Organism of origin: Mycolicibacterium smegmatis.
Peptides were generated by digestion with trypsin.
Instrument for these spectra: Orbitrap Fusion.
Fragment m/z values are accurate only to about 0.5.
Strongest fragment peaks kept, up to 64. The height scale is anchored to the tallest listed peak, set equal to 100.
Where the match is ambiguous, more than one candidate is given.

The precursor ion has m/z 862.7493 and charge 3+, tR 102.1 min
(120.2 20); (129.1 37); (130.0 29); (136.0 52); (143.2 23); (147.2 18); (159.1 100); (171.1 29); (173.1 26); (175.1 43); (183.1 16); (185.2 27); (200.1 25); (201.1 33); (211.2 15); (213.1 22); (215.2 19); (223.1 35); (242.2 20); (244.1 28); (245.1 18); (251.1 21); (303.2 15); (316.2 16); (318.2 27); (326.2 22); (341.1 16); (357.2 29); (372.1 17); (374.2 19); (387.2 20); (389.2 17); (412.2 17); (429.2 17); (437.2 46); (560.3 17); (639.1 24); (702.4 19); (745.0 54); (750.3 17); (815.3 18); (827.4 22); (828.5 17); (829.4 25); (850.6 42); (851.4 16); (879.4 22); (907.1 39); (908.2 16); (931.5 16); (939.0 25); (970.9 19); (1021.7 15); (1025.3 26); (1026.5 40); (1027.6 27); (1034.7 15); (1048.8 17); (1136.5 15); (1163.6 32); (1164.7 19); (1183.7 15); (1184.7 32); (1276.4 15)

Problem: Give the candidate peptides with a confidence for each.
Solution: SYWTTALAGM(ox)PDLHFEVVDVYR (confidence 99%)

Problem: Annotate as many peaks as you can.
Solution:
* 120.2 = F immonium
* 136.0 = Y immonium
* 159.1 = W immonium
* 175.1 = y1+
* 223.1 = a2+
* 251.1 = b2+
* 326.2 = y5++
* 437.2 = b3+ or y3+
* 639.1 = y10++
* 745.0 = y12++
* 750.3 = y6+
* 879.4 = y7+
* 939.0 = y16++
* 1025.3 = y18++
* 1026.5 = y8+
* 1027.6 = y8+ M+1
* 1163.6 = y9+
* 1164.7 = y9+ M+1

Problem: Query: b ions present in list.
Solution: b2.

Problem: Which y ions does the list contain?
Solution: y1, y5, y6, y7, y8, y9, y10, y12, y16 and y18.

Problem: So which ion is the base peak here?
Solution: Ion: W immonium. m/z: 159.1. Corresponds to the immonium ion of tryptophan.

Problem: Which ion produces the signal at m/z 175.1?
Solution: The ion observed at m/z 175.1 is y1+. It represents the last residue (R), charge 1+.